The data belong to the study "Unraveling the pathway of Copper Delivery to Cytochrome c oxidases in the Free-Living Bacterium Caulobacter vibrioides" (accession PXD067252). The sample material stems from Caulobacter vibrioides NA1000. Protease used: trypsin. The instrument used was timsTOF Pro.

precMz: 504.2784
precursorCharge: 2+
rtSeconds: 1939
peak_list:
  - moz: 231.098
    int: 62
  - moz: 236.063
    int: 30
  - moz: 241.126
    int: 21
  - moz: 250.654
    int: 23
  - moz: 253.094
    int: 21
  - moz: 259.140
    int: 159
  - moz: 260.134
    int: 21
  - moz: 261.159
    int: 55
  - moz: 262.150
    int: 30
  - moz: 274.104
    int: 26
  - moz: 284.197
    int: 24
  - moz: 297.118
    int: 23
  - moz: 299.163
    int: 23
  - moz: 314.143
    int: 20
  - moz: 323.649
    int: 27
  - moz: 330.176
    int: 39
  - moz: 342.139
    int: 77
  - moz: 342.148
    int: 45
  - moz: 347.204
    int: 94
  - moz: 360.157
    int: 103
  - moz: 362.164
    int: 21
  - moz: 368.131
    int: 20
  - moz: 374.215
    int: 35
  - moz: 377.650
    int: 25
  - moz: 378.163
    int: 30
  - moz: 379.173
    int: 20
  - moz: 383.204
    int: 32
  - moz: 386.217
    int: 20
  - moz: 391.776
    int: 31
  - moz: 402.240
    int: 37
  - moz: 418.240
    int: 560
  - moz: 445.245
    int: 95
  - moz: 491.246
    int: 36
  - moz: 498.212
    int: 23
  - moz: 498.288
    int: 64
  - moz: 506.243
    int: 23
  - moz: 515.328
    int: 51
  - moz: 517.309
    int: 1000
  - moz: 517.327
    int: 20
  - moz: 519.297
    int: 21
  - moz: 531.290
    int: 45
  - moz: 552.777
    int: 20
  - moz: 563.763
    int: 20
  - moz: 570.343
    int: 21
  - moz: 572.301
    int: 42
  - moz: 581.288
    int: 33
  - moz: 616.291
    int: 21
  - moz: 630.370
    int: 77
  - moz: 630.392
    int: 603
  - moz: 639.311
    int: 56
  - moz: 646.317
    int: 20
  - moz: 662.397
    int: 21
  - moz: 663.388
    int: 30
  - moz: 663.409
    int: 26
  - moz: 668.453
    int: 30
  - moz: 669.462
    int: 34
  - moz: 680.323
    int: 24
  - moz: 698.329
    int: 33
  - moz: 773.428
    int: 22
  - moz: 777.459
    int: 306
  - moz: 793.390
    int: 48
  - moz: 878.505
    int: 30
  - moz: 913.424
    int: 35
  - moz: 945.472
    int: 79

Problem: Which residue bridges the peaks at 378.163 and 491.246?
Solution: The distance between the peaks is 113.083, which fits the residue mass of leucine or isoleucine (L/I), 113.084.

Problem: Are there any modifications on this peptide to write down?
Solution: None to report.

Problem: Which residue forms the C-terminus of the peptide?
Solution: Arginine, written R.

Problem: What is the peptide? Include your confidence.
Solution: ETFLVAATR (confidence 99%)

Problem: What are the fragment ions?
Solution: 231.098 b2 | 259.140 y2-NH3 | 261.159 internal FL | 284.197 internal LVA | 330.176 y3-NH3 | 347.204 y3 | 360.157 b3-H2O | 378.163 b3 | 418.240 y4 | 491.246 b4 | 517.309 y5 | 572.301 b5-H2O | 630.392 y6 | 777.459 y7 | 878.505 y8

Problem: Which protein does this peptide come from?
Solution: TetR-family transcriptional regulator (CCNA_03296, A0A0H3CCR9), residues 230 to 238.

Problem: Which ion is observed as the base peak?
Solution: m/z 517.309 is due to y5, that is, the last 5 residues (VAATR), charge 1+.

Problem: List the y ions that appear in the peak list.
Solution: y3, y4, y5, y6, y7 and y8.